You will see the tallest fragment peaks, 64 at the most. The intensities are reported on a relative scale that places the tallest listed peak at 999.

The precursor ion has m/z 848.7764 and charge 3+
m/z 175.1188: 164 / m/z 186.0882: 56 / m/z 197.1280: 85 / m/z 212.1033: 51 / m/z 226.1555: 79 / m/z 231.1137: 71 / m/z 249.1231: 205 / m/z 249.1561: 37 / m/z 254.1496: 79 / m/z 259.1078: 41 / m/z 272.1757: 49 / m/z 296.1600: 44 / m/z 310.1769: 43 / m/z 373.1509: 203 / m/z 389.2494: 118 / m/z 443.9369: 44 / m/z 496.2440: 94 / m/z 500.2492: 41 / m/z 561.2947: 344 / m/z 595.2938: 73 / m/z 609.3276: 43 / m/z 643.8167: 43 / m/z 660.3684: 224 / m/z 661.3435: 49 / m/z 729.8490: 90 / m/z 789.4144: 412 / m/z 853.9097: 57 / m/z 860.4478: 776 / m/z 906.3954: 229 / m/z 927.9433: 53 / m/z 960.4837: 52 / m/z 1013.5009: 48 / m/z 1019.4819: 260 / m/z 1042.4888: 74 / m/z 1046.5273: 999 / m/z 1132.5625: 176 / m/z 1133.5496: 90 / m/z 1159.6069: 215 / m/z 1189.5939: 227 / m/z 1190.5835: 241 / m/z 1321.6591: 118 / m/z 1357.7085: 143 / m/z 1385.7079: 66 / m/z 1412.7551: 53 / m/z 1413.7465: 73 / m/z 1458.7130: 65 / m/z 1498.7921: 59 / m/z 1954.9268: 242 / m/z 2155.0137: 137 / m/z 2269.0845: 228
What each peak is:
| m/z | ion |
|---|---|
| 175.1188 | y1 |
| 197.1280 | int(PV) |
| 212.1033 | b2 |
| 254.1496 | int(GPV) |
| 389.2494 | y3 |
| 500.2492 | int(IWAE) |
| 561.2947 | y5 |
| 595.2938 | b11²⁺ |
| 643.8167 | b12²⁺ |
| 660.3684 | y6 |
| 789.4144 | y7 |
| 860.4478 | y8 |
| 906.3954 | b8 |
| 1019.4819 | b9 |
| 1046.5273 | y9 |
| 1132.5625 | b10 |
| 1159.6069 | y10 |
| 1189.5939 | b11 |
| 1357.7085 | a13 |
| 1385.7079 | b13 |
| 1412.7551 | y13 |
| 1413.7465 | y13 13C |
| 1498.7921 | b14 |
Proposed peptides:
* (cam)-GPEEEHLGILGPVIWAEVGDTIR, 25%
* GPEEEH(cam)LGILGPVIWAEVGDTIR, 15%
* GPE(cam)EEHLGILGPVIWAEVGDTIR, 5%
* GPEEE(cam)HLGILGPVIWAEVGDTIR, 5%
The doubt is over which residue is modified.

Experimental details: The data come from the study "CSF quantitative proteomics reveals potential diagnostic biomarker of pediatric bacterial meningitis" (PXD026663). The sample originates from Homo sapiens. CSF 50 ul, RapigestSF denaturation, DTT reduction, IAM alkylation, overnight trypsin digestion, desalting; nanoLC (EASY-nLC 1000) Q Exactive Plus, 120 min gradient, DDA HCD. Sample details: material: cerebrospinal fluid. Peptides were produced with trypsin as the protease. Multiply charged fragments may be listed at their singly charged m/z, since the data were charge-deconvoluted.